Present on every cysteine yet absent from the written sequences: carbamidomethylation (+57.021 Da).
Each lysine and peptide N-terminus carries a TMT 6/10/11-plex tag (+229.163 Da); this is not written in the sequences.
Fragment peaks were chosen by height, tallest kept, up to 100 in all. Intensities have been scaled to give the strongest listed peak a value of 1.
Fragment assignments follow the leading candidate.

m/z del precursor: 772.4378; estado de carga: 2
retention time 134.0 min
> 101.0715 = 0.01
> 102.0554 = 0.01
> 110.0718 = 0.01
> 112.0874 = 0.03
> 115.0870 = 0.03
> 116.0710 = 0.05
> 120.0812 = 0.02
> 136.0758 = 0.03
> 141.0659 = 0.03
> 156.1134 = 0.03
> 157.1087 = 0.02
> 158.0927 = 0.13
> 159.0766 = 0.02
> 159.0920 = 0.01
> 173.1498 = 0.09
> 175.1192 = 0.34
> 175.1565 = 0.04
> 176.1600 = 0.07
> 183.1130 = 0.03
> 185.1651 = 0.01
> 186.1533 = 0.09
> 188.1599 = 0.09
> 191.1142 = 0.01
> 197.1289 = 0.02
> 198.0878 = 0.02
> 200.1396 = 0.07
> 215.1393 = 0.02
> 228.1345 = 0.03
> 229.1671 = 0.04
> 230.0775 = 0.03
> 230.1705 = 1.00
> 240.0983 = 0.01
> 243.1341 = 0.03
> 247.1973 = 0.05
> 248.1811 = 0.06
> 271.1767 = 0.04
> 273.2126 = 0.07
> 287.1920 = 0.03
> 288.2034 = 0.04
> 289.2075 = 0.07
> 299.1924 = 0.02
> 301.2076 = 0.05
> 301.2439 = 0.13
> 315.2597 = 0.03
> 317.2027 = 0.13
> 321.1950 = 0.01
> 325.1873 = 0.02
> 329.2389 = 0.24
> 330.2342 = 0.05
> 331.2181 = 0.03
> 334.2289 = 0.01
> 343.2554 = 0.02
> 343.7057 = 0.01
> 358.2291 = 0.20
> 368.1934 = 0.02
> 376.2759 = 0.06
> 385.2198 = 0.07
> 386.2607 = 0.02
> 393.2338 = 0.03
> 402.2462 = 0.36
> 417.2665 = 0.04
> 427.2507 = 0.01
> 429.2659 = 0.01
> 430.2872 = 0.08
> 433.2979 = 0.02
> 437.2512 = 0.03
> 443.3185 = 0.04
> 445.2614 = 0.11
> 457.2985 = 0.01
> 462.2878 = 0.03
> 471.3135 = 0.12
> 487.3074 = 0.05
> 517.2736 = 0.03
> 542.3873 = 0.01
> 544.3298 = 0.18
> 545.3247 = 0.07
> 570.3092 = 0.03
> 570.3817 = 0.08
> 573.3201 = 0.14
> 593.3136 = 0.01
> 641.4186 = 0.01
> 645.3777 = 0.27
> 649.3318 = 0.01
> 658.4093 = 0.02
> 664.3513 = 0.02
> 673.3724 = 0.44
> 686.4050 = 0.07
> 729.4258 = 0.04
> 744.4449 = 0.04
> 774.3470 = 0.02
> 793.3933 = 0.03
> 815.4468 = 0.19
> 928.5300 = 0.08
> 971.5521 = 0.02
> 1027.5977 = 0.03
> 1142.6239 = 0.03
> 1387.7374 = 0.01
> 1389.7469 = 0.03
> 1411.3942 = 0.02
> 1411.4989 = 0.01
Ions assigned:
175.1192 → y1
288.2034 → y2
402.2462 → y3
517.2736 → y4
729.4258 → y6
971.5521 → y8
317.2027 → b1
445.2614 → b2
573.3201 → b3
686.4050 → b4
815.4468 → b5
928.5300 → b6
1027.5977 → b7
1142.6239 → b8
157.1087 → y1-18
158.0927 → y1-17
271.1767 → y2-17
385.2198 → y3-17
427.2507 → b2-18
289.2075 → a1
417.2665 → a2
545.3247 → a3
658.4093 → a4
101.0715 → immonium Q
102.0554 → immonium E
112.0874 → immonium R-17
230.1705 → tag ion
Peptide matches:
- SQQLELVDNLR | 99%
Modified residues: only the fixed ones | Monoisotopic mass: 1542.8569 Da | Bonds covered: 10 of 10 | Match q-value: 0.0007 | Observed mass: 1542.861 Da

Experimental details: The sample was sourced from Emiliania huxleyi. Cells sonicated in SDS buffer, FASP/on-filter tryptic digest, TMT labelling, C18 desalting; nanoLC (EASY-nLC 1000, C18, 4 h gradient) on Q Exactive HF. Digestion of the proteins employed trypsin. Acquisition: HCD on Q Exactive HF.